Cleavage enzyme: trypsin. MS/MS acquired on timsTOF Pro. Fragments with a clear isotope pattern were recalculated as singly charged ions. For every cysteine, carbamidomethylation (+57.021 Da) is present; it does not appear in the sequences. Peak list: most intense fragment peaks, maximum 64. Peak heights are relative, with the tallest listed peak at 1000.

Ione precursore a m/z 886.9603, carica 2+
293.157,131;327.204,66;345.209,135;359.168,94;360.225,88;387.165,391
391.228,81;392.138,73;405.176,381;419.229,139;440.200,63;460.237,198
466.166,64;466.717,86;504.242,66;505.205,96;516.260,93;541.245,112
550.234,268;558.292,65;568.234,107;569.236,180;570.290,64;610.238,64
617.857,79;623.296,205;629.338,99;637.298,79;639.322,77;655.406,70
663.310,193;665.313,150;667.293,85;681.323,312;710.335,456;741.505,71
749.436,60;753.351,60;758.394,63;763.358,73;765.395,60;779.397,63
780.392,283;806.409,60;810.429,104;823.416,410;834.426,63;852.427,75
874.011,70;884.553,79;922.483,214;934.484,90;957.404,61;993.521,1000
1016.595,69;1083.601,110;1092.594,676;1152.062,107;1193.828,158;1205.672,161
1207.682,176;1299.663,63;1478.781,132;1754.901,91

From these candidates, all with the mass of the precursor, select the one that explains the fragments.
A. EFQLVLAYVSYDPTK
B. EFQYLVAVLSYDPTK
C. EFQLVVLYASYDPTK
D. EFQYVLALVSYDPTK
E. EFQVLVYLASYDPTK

EFQYLVAVLSYDPTK, labeled B.

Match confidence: 0.99
Annotated peaks: 993.52: y9; 1092.59: y10; 710.34: y6; 823.42: y7; 387.17: b3-H2O; 405.18: b3; 681.32: b5; 780.39: b6; 550.23: b4-H2O; 922.48: y8; 623.30: y5; 460.24: y4; 663.31: b5-H2O; 1205.67: y11; 345.21: y3; 1478.78: y13-H2O; 568.23: b4; 763.36: b6-NH3; 327.20: y3-H2O